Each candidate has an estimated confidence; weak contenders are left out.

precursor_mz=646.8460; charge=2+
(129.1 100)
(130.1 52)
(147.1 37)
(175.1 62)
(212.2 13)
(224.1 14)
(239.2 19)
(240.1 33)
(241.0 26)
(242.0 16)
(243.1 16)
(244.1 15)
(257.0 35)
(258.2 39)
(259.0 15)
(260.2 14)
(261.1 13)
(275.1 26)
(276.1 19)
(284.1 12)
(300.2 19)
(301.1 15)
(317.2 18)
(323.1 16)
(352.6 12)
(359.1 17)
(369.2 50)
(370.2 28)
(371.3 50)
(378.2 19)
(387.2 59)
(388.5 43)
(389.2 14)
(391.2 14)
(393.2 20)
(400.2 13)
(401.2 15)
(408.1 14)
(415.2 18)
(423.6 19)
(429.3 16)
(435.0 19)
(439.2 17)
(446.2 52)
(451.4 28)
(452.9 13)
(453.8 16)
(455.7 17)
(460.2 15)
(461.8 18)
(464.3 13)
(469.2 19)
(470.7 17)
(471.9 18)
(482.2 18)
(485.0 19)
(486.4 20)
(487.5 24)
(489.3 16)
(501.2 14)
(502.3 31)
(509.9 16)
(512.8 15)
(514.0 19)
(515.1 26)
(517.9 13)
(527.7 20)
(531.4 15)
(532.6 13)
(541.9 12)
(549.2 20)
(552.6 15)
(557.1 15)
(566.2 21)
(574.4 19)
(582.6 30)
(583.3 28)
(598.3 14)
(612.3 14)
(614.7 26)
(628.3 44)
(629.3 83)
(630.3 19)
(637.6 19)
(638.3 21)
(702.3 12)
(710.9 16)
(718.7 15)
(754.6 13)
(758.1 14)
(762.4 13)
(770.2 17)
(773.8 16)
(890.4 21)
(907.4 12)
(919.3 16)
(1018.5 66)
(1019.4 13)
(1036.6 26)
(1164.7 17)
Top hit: no reliable match
Precursor neutral mass: 1291.677 Da

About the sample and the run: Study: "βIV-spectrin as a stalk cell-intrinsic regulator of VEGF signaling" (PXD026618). Species of origin: Mus musculus. The study asks how the cytoskeletal protein betaIV-spectrin regulates sprouting angiogenesis and VEGF receptor 2 signaling. Proteomes and phosphoproteomes of control and betaIV-spectrin knockdown (shRNA) mouse embryonic endothelial cells were compared by label-free LC-MS/MS. Recorded for this sample: material: endothelial cells. Mass spectrometer used: Orbitrap Fusion Lumos. Expect fragment mass errors of up to 0.5 m/z.